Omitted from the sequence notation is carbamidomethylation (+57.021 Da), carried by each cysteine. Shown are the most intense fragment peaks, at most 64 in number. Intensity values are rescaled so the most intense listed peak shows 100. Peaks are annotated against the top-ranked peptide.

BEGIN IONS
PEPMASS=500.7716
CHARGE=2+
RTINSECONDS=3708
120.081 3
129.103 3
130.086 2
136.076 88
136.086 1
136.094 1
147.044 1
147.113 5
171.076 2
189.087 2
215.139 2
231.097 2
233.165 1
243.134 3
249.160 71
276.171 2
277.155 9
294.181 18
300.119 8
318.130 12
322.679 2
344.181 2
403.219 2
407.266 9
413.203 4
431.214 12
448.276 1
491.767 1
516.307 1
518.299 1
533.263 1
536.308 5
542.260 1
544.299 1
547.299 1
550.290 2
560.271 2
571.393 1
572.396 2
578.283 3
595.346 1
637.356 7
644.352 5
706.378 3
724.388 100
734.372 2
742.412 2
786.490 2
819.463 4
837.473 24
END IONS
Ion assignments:
* 147.11 = y1
* 294.18 = y2
* 407.27 = y3
* 536.31 = y4
* 637.36 = y5
* 724.39 = y6
* 837.47 = y7
* 277.16 = b2
* 129.10 = y1-H2O
* 130.09 = y1-NH3
* 276.17 = y2-H2O
* 518.30 = y4-H2O
* 706.38 = y6-H2O
* 819.46 = y7-H2O
* 249.16 = a2
* 491.77 = parent-H2O++
* 171.08 = internal ST-H2O
* 189.09 = internal ST
* 215.14 = internal EL-CO
* 231.10 = internal TE
* 243.13 = internal EL
* 300.12 = internal STE-H2O
* 318.13 = internal STE
* 344.18 = internal TEL
* 431.21 = internal LSTE
* 120.08 = Imm-F
* 136.08 = Imm-Y
Proposed sequence: YLSTELFK, 99%
Modifications: none | Chemical formula: C48H73N9O14 | Calculated mass: 999.5277 Da | Intensity explained: 91% | Bond coverage: 7 of 7 | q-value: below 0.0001 | Residues the ladder does not order: none

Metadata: Sample: Moorella thermoacetica ATCC 39073. Experimental condition: strain: ATCC 39073. enzyme=trypsin. The measurements used Orbitrap Fusion Lumos as the mass spectrometer and HCD for fragmentation.